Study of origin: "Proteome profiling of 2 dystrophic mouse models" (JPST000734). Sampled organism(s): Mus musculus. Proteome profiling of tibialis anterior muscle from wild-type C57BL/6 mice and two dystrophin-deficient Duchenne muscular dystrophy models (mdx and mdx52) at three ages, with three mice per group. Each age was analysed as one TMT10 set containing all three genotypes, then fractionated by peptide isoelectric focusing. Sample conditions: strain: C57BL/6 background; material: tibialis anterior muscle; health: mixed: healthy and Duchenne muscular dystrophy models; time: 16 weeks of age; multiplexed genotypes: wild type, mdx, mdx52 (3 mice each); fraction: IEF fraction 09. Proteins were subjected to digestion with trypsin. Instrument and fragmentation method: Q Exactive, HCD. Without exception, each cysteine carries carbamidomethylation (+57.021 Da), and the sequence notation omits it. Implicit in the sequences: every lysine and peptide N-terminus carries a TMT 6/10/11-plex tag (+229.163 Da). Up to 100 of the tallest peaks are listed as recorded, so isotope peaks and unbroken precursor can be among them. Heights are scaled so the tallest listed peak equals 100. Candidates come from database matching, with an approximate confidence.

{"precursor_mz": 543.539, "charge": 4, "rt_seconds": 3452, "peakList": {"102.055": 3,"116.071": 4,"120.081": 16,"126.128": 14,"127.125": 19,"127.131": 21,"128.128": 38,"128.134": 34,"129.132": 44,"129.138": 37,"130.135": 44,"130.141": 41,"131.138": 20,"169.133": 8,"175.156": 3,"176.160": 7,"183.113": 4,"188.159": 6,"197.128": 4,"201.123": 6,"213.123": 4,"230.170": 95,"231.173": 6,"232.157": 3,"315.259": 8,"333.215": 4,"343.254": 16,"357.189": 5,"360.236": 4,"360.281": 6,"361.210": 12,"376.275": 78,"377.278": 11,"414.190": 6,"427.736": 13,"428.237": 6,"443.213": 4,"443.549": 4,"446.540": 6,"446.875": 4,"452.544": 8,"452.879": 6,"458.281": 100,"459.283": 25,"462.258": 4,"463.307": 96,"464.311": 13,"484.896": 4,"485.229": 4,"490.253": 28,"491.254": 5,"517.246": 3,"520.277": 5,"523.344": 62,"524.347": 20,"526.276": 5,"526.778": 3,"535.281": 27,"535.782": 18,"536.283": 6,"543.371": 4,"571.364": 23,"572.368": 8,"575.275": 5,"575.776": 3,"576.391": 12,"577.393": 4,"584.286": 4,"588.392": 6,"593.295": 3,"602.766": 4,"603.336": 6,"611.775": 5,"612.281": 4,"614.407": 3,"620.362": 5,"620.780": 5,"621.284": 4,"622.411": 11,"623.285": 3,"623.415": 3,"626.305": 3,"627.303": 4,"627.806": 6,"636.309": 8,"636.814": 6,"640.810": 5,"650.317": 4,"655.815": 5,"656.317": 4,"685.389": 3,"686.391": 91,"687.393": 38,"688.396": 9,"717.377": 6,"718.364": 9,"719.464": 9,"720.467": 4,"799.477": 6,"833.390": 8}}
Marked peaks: -
Candidates, best first: no peptide assigned